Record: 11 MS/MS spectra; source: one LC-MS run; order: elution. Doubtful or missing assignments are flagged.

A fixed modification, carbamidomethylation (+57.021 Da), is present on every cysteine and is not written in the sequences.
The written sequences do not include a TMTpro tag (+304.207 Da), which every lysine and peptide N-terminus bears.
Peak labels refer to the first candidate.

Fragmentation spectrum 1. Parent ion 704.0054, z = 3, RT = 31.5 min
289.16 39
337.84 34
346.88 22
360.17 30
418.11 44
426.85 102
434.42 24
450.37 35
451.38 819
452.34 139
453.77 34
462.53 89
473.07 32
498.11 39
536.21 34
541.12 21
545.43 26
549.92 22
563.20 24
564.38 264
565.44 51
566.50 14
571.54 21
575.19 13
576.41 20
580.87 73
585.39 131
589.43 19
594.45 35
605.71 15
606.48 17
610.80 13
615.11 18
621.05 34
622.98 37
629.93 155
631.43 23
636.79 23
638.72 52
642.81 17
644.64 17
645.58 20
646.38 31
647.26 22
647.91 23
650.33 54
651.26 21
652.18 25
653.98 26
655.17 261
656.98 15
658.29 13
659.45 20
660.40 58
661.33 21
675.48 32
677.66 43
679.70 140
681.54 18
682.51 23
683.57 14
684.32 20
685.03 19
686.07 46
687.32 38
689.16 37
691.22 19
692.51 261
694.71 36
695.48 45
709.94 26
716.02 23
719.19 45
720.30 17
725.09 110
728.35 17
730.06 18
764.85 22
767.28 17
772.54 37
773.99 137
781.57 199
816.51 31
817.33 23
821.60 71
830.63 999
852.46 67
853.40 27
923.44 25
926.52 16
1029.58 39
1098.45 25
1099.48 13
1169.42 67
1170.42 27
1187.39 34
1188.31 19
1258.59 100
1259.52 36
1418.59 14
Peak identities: 451.38 y1 +K; 564.38 y2 +I; 692.51 y3 +Q; 852.46 y4 +C; 426.85 y4²⁺; 462.53 y5²⁺ +A; 650.33 b3 +ESE; 1029.58 b6 +S[+79.9663]PD; 1258.59 b9 +SAA; 629.93 b9²⁺; 1418.59 b10 +C; 709.94 b10²⁺; 773.99 b11²⁺ +Q; 830.63 b12²⁺ +I; 675.48 y3-NH3; 816.51 b5-H3PO4; 1098.45 b7-H2O; 545.43 b8-H3PO4²⁺; 585.39 b8-H2O²⁺; 580.87 b9-H3PO4²⁺; 725.09 b11-H3PO4²⁺; 781.57 b12-H3PO4²⁺; 452.34 y1 iso1; 565.44 y2 iso1; 651.26 b3 iso1; 853.40 y4 iso1; 1099.48 b7-H2O iso1; 1259.52 b9 iso1
Proposed peptide: ESES[+79.9663]PDSAACQIK [0.90] or ES[+79.9663]ESPDSAACQIK [0.05]
Too few site-determining ions to place the modification firmly.
Cleavages seen: 7 of 12
Observed mass: 2108.994 Da
Order not fixed by the main ion series: E1-E3, S4-D6, S7-A8

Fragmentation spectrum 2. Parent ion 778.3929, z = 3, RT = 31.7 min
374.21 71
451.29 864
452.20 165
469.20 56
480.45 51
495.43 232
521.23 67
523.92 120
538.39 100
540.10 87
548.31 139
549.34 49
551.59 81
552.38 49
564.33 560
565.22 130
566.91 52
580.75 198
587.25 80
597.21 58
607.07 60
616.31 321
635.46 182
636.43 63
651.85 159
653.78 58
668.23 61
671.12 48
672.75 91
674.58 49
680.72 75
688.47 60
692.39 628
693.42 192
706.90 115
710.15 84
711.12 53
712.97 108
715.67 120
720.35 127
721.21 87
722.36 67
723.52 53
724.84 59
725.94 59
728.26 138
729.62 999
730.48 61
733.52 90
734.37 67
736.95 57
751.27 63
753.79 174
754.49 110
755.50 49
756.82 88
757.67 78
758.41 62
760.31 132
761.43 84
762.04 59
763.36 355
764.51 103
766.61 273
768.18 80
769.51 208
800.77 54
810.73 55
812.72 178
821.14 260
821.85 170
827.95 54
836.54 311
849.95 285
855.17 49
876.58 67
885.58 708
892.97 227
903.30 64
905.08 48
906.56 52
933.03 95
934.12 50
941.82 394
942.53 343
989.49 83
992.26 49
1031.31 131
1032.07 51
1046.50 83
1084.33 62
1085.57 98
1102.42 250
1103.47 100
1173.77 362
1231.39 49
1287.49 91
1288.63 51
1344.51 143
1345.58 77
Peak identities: 451.29 y1 +K; 564.33 y2 +L; 635.46 y3 +A; 692.39 y4 +G; 763.36 y5 +A; 989.49 y7 +PE; 495.43 y7²⁺; 1046.50 y8 +G; 523.92 y8²⁺; 580.75 y10²⁺ +GG; 616.31 y11²⁺ +A; 651.85 y12²⁺ +A; 521.23 b2 +SE; 903.30 b5 +S[+79.9663]SQ; 1031.31 b7 +GA; 1102.42 b8 +A; 587.25 b9²⁺ +A; 1287.49 b11 +GG; 1344.51 b12 +G; 821.85 b15²⁺ +PEA; 849.95 b16²⁺ +G; 885.58 b17²⁺ +A; 941.82 b18²⁺ +L; 706.90 y14-H2O²⁺; 538.39 b9-H3PO4²⁺; 566.91 b10-H3PO4²⁺; 736.95 b14-H3PO4²⁺; 836.54 b17-H3PO4²⁺; 892.97 b18-H3PO4²⁺; 933.03 b18-H2O²⁺; 672.75 b12²⁺ or b13-H3PO4²⁺; 452.20 y1 iso1; 565.22 y2 iso1; 636.43 y3 iso1; 693.42 y4 iso1; 764.51 y5 iso1; 1103.47 b8 iso1; 1288.63 b11 iso1; 1345.58 b12 iso1
Proposed peptide: SES[+79.9663]SQGAAAGGGPEAGALK [0.60] or SESS[+79.9663]QGAAAGGGPEAGALK [0.30] or S[+79.9663]ESSQGAAAGGGPEAGALK [0.10]
Too few site-determining ions to place the modification firmly.
Observed mass: 2332.157 Da

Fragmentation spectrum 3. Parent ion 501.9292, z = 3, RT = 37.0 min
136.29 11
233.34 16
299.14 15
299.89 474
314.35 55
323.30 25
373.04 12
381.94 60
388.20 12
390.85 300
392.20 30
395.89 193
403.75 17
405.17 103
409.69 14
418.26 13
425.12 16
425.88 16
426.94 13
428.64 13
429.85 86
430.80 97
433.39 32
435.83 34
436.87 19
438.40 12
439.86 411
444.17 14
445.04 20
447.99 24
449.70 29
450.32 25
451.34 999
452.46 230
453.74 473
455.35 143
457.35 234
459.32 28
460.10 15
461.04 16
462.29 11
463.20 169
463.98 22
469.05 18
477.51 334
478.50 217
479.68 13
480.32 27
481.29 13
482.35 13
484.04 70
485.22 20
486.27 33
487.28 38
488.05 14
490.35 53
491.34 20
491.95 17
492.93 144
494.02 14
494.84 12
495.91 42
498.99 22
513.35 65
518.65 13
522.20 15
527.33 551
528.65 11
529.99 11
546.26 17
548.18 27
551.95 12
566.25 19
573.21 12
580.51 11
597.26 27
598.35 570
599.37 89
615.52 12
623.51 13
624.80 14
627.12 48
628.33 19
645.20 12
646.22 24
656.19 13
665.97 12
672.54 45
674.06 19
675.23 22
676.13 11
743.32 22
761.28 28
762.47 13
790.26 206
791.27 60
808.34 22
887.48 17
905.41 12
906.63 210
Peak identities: 451.34 y1 +K; 598.35 y2 +F; 299.89 y2²⁺; 429.85 y4²⁺ +PY; 513.35 y5²⁺ +S[+79.9663]; 392.20 b1 +S; 646.22 b3 +SS[+79.9663]; 743.32 b4 +P; 906.63 b5 +Y; 453.74 b5²⁺; 527.33 b6²⁺ +F; 433.39 y1-H2O; 323.30 b4-H3PO4²⁺; 808.34 b5-H3PO4; 405.17 b5-H3PO4²⁺; 452.46 y1 iso1; 599.37 y2 iso1
Proposed peptide: SSS[+79.9663]PYFK [0.85] or GDS[+79.9663]VYFK [0.10]
The evidence is split between these peptides.
Cleavages seen: 6 of 6
Observed mass: 1502.766 Da
Order not fixed by the main ion series: none

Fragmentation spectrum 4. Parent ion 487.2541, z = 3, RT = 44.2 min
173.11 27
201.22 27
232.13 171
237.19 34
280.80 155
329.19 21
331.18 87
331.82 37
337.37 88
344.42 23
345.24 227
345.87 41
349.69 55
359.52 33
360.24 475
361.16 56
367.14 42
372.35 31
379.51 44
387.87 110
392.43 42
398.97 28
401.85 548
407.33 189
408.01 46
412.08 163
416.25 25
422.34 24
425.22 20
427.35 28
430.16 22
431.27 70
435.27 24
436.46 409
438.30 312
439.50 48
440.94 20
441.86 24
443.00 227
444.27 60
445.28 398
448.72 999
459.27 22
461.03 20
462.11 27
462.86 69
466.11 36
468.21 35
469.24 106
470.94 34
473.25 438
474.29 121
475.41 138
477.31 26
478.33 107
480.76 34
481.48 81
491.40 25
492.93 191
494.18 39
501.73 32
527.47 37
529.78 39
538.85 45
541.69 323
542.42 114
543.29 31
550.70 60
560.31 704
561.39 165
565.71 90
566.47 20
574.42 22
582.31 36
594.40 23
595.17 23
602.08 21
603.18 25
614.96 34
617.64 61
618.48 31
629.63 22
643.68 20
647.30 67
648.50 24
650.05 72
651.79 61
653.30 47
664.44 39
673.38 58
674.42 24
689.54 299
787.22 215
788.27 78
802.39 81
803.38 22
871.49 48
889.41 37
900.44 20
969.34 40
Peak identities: 232.13 y2 +GR; 360.24 y3 +Q; 473.25 y4 +L; 560.31 y5 +S; 280.80 y5²⁺; 673.38 y6 +L; 337.37 y6²⁺; 802.39 y7 +E; 491.40 b2 +SV; 787.22 b4 +S[+79.9663]E; 900.44 b5 +L; 871.49 y8-H3PO4; 436.46 y8-H3PO4²⁺; 445.28 b6-H3PO4²⁺; 541.69 b7-H2O²⁺; 565.71 b8-H3PO4²⁺; 401.85 y7²⁺ or b5-H3PO4²⁺; 481.48 precursor-H2O³⁺; 361.16 y3 iso1; 474.29 y4 iso1; 561.39 y5 iso1; 674.42 y6 iso1; 788.27 b4 iso1; 803.38 y7 iso1
Proposed peptide: SVS[+79.9663]ELSLQGR [0.99]
Cleavages seen: 7 of 9
Observed mass: 1458.740 Da
Order not fixed by the main ion series: S1-V2, G9-R10

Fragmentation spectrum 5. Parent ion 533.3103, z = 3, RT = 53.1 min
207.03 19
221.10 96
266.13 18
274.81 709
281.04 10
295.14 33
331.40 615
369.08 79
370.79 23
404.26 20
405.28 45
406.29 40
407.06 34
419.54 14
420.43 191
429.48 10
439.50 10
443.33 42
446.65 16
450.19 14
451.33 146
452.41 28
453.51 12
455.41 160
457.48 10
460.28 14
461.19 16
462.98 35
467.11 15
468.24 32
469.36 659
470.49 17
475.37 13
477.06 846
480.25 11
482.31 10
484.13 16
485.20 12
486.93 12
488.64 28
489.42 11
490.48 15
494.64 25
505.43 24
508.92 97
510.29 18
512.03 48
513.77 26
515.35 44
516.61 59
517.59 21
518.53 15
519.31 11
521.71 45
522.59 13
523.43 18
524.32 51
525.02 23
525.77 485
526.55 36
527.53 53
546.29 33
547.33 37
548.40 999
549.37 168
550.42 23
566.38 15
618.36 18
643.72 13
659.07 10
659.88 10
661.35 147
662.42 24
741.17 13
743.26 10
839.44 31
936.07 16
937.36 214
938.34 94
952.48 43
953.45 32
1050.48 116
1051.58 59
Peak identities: 451.33 y1 +K; 548.40 y2 +P; 274.81 y2²⁺; 661.35 y3 +L; 331.40 y3²⁺; 405.28 b4²⁺; 937.36 b5 +Q; 1050.48 b6 +L; 525.77 b6²⁺ or y6²⁺; 452.41 y1 iso1; 938.34 b5 iso1; 1051.58 b6 iso1
Proposed peptide: EDIM[+15.9949]QLPK [0.95]
Cleavages seen: 4 of 7
Observed mass: 1596.909 Da
Order not fixed by the main ion series: E1-M4

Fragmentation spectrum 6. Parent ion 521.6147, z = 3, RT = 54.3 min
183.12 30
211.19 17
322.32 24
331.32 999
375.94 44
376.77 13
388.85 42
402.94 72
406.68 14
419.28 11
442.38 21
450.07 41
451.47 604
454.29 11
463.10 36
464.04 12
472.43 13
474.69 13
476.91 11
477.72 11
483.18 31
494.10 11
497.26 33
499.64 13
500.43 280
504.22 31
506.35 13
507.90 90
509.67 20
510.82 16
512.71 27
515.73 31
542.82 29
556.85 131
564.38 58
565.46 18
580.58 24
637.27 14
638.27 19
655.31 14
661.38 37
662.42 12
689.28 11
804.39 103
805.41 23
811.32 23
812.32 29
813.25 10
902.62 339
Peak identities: 451.47 y1 +K; 661.38 y3 +PL; 331.32 y3²⁺; 388.85 y4²⁺ +D; 902.62 b5; 500.43 b6²⁺ +P; 556.85 b7²⁺ +L; 804.39 b5-H3PO4; 402.94 b5-H3PO4²⁺; 507.90 b7-H3PO4²⁺; 662.42 y3 iso1; 805.41 b5-H3PO4 iso1
Proposed peptide: LDSS[+79.9663]DPLK [0.55] or LDS[+79.9663]SDPLK [0.40]
Too few site-determining ions to place the modification firmly.
Observed mass: 1561.822 Da

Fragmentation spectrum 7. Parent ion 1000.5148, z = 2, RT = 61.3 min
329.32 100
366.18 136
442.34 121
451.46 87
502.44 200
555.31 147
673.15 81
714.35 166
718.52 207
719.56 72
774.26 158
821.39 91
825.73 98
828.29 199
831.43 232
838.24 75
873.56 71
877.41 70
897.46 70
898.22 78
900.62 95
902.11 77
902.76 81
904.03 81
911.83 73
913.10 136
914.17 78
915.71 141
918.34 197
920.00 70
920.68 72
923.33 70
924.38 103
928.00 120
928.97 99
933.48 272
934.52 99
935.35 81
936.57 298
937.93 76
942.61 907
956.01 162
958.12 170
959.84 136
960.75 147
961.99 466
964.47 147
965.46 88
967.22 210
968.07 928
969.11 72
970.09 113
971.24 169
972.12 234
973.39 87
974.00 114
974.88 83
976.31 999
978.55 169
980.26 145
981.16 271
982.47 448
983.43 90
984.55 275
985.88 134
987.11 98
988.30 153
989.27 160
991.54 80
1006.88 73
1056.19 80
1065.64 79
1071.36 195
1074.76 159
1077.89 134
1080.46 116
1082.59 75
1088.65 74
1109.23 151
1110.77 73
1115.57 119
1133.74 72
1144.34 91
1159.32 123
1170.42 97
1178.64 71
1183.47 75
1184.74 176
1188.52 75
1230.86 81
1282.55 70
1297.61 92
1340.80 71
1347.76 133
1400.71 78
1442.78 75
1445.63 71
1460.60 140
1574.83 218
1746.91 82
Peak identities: 502.44 y4; 714.35 y6 +PD; 828.29 y7 +N; 1082.59 y9 +S[+79.9663]S; 1282.55 y11 +IS; 1445.63 y12 +Y; 442.34 b1 +H; 555.31 b2 +L; 718.52 b3 +Y; 831.43 b4 +I; 918.34 b5 +S; 897.46 y8-H2O; 984.55 y9-H3PO4; 1071.36 y10-H3PO4; 1184.74 y11-H3PO4; 1347.76 y12-H3PO4; 1460.60 y13-H3PO4; 1188.52 b8-H3PO4; 1400.71 b10-H3PO4; 991.54 precursor-H2O²⁺; 719.56 b3 iso1
Proposed peptide: HLYISS[+79.9663]SNPDLITR [0.60] or HLYISSS[+79.9663]NPDLITR [0.40]
Too few site-determining ions to place the modification firmly.
Observed mass: 1999.015 Da

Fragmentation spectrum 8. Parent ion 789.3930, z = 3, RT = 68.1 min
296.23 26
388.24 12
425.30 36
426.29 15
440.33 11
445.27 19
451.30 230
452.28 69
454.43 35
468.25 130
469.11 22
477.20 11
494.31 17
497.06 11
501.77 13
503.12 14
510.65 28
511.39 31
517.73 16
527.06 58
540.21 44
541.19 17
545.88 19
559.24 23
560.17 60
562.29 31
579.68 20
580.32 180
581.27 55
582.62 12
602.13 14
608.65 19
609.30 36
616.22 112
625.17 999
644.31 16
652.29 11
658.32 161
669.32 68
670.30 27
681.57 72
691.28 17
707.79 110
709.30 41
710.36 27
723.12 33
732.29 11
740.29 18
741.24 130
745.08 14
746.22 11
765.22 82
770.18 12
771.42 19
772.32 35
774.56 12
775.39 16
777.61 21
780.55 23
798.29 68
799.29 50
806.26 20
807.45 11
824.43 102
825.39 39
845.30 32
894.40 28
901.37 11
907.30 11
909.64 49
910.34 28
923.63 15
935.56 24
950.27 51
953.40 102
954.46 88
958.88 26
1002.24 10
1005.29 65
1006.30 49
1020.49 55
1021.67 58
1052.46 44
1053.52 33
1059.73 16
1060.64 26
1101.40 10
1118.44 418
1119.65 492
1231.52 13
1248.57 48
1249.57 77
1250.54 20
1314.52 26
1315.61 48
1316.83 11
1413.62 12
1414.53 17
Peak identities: 451.30 y1 +K; 580.32 y2 +E; 709.30 y3 +E; 824.43 y4 +D; 953.40 y5 +E; 1052.46 y6 +V; 1248.57 y8 +PV; 625.17 y8²⁺; 681.57 y9²⁺ +I; 468.25 b1 +Y; 1005.29 b6; 1118.44 b7 +I; 1314.52 b9 +PV; 707.79 b10²⁺ +V; 562.29 y2-H2O; 1020.49 b7-H3PO4; 510.65 b7-H3PO4²⁺; 559.24 b8-H3PO4²⁺; 1315.61 b10-H3PO4; 909.64 b14-H3PO4²⁺; 616.22 y8-NH3²⁺ or y8-H2O²⁺; 658.32 b10-H3PO4²⁺ or b9²⁺; 452.28 y1 iso1; 469.11 b1 iso1; 581.27 y2 iso1; 825.39 y4 iso1; 1006.30 b6 iso1; 1053.52 y6 iso1
Proposed peptide: YPS[+79.9663]GSEIPVVEDEEK [0.50] or YPSGS[+79.9663]EIPVVEDEEK [0.50]
Too few site-determining ions to place the modification firmly.
Observed mass: 2365.157 Da

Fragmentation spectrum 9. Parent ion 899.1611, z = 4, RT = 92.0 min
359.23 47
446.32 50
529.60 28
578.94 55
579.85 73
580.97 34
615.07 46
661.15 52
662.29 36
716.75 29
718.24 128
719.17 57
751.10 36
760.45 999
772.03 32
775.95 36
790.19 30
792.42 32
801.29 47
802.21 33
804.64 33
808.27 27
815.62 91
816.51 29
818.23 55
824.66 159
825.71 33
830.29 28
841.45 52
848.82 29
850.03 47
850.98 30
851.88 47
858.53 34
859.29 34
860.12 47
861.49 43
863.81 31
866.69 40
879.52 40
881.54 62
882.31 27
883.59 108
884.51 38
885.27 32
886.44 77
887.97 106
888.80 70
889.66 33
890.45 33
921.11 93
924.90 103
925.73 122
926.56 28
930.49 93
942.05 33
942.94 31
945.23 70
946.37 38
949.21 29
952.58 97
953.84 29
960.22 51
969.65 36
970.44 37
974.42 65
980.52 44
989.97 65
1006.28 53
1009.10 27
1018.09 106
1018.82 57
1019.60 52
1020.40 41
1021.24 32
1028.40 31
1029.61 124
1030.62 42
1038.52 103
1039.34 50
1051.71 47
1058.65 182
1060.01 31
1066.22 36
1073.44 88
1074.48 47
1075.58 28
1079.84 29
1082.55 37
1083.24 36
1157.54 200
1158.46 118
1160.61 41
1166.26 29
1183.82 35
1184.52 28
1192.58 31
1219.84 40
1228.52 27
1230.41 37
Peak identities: 359.23 y3 +SPR; 446.32 y4 +S; 718.24 y7 +GSQ; 1018.09 y20²⁺; 1058.65 b7; 1157.54 b8 +V; 1228.52 b9 +A; 930.49 b16²⁺; 1038.52 b18²⁺ +SE; 1073.44 y21-H2O²⁺; 1029.61 b18-H2O²⁺; 824.66 y15²⁺ or b14-H3PO4²⁺; 924.90 y18²⁺ or b17-H3PO4²⁺; 719.17 y7 iso1; 1158.46 b8 iso1
Proposed peptide: SSS[+79.9663]LDALVADSEGEGGSEPPICYAVGSQSSPR [0.35] or SS[+79.9663]SLDALVADSEGEGGSEPPICYAVGSQSSPR [0.30] or S[+79.9663]SSLDALVADSEGEGGSEPPICYAVGSQSSPR [0.20]
Too few site-determining ions to place the modification firmly.
Observed mass: 3592.615 Da

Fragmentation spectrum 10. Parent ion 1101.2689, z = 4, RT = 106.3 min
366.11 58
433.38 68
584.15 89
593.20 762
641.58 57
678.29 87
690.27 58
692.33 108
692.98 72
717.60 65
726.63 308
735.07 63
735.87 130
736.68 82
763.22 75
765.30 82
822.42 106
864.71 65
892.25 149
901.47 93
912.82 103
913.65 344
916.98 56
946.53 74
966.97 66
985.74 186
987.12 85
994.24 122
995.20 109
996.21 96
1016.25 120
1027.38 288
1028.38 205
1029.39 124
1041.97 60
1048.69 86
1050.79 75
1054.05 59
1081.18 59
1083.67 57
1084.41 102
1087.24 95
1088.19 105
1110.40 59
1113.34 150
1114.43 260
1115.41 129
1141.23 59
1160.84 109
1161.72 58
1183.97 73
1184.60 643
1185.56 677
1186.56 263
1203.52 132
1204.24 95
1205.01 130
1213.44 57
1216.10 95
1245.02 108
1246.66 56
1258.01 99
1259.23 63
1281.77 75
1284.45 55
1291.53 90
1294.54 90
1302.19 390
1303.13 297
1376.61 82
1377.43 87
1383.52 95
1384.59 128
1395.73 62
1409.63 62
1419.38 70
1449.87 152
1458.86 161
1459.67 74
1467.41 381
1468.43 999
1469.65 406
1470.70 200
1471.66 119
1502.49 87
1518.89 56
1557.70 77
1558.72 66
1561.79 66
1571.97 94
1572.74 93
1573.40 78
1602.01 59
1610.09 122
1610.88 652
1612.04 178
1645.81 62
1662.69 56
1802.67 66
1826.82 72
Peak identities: 763.22 y7; 1027.38 y9 +PS[+79.9663]; 1114.43 y10 +S; 1383.52 y13 +PAT; 692.33 y13²⁺; 1557.70 y15 +SS; 912.82 y18²⁺ +PGL; 1203.52 y23²⁺; 1467.41 y28²⁺; 1610.09 y31²⁺ +PST; 433.38 b1 +Q; 678.29 b4 +SSA; 765.30 b5 +S; 822.42 b6 +G; 1184.60 b9 +YQA; 1204.24 y24-H3PO4²⁺; 1409.63 y27-H2O²⁺; 1028.38 y9 iso1; 1115.41 y10 iso1
Proposed peptide: QSSASGYQAPSTPSFPVSPAYYPGLSSPATSPS[+79.9663]PDSAAFR [0.85] or QSSASGYQAPSTPSFPVSPAYYPGLSSPATSPSPDS[+79.9663]AAFR [0.10]
Too few site-determining ions to place the modification firmly.
Cleavages seen: 13 of 39
Observed mass: 4401.046 Da
Order not fixed by the main ion series: S2-A4, Y7-A9, P10-T12, P13-V17, S18-Y22, P23-L25, P28-T30, P32-S33, P34-R40

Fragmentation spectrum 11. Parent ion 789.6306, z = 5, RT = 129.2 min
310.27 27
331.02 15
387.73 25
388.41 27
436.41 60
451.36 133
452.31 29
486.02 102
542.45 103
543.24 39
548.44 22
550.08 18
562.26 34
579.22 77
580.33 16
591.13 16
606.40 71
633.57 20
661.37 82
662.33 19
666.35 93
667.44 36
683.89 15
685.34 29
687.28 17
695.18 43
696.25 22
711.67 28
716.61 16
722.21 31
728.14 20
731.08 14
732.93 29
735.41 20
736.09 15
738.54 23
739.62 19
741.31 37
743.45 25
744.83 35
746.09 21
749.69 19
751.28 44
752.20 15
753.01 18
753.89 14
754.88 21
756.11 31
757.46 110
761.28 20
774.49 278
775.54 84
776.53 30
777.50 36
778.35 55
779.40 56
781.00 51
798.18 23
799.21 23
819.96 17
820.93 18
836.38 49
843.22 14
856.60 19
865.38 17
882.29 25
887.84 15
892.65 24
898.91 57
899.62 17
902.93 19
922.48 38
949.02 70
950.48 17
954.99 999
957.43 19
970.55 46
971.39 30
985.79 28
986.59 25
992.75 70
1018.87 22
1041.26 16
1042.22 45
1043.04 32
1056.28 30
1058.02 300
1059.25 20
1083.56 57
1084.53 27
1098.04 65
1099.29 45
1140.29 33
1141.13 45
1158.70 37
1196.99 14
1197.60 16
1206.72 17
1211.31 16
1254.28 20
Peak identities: 451.36 y1 +K; 579.22 y2 +Q; 666.35 y3 +S; 779.40 y4 +L; 1058.02 y23³⁺; 661.37 b3 +QEV; 774.49 b4 +L; 970.55 b6 +PV; 486.02 b6²⁺; 1083.56 b7 +L; 542.45 b7²⁺; 757.46 b4-NH3; 954.99 b12²⁺ or y20³⁺; 452.31 y1 iso1; 580.33 y2 iso1; 662.33 b3 iso1; 667.44 y3 iso1; 775.54 b4 iso1; 971.39 b6 iso1; 1084.53 b7 iso1
Proposed peptide: QEVLPVLPAPQKES[+79.9663]AEQEGFADILSQK [0.95]
Cleavages seen: 8 of 26
Observed mass: 3943.117 Da
Order not fixed by the main ion series: Q1-V3, P5-V6, P8-I23

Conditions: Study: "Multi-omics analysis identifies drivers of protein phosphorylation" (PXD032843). In terms of species, the sample is from Mus musculus. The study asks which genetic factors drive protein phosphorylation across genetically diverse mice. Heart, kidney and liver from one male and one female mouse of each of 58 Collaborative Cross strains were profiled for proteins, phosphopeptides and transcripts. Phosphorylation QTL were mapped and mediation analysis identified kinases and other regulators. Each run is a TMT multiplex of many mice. Experimental condition: strain: Collaborative Cross strains (mixed in multiplex); material: kidney; treatment: fasted 6 hours; extract: Fe-NTA phosphopeptide enrichment; multiplexed samples: male and female mice of 58 Collaborative Cross strains plus pooled reference. Digested with trypsin. Fragmentation = CID. Fragment masses are of low resolution, good to about 0.5 m/z.